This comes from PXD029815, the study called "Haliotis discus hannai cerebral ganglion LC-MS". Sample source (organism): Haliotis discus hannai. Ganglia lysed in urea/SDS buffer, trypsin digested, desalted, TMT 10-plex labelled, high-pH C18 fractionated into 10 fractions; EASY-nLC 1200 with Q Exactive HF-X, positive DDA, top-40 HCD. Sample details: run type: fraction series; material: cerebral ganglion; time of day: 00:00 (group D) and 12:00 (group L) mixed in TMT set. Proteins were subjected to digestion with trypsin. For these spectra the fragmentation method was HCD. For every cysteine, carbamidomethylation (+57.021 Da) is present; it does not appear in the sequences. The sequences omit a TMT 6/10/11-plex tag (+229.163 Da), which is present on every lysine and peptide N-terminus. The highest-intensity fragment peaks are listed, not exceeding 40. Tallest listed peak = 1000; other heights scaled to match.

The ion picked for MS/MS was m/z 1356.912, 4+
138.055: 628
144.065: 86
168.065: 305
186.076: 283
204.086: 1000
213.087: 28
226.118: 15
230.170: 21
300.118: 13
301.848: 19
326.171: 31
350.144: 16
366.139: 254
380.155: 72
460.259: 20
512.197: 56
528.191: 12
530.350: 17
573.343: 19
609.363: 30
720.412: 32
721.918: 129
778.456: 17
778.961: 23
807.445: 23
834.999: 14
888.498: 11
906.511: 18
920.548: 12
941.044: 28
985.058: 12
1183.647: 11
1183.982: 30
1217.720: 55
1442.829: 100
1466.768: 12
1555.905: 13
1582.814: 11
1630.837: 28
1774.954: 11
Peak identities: -
Ranking: no peptide assigned
Neutral mass: 5423.619 Da